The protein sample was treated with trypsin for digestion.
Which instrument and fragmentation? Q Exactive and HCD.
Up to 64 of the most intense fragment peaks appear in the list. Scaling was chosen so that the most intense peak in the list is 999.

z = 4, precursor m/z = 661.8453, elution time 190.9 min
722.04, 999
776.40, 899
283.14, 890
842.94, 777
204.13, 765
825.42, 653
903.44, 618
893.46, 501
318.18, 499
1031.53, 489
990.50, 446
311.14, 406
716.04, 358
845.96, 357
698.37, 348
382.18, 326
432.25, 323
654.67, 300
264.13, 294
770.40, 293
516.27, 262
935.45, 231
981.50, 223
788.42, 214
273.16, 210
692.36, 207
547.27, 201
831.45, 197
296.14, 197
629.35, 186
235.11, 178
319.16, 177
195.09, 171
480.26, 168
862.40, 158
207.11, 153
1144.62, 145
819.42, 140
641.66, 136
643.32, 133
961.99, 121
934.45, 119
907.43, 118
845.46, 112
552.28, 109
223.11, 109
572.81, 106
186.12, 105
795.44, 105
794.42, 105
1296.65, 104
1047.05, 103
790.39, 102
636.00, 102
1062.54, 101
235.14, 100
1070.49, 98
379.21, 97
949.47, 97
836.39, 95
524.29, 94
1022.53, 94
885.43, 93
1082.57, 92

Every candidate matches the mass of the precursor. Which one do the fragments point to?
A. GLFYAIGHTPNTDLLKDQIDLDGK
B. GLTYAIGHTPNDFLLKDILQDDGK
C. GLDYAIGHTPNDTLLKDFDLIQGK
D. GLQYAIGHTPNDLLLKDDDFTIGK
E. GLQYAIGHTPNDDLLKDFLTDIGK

A: GLFYAIGHTPNTDLLKDQIDLDGK. The number of matched b and y ions is 25 for A, 10 for B, 2 for C, 2 for D and 3 for E.

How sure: 99%
Interpreted peaks: 722.04 = y20^3+, 776.40 = y21^3+, 283.14 = internal FY-CO, 842.94 = y15^2+, 204.13 = y2, 825.42 = y22^3+, 903.44 = y8, 893.46 = y16^2+, 318.18 = b3, 1031.53 = y9, 990.50 = y18^2+, 311.14 = internal FY, 698.37 = y19^3+, 382.18 = internal FYA, 432.25 = y4, 770.40 = y7-H2O, 516.27 = y9^2+, 981.50 = y18-H2O^2+, 788.42 = y7, 547.27 = y5, 296.14 = internal GHT, 629.35 = y11^2+, 235.11 = internal YA, 319.16 = y3, 195.09 = internal GH, 207.11 = internal YA-CO, 1144.62 = y10, 641.66 = y17^3+, 961.99 = y17^2+, 552.28 = b5, 572.81 = y10^2+, 186.12 = y2-H2O, 794.42 = y14^2+, 1047.05 = y19^2+, 379.21 = internal AIGH, 524.29 = a5, 885.43 = y8-H2O, 1082.57 = y20^2+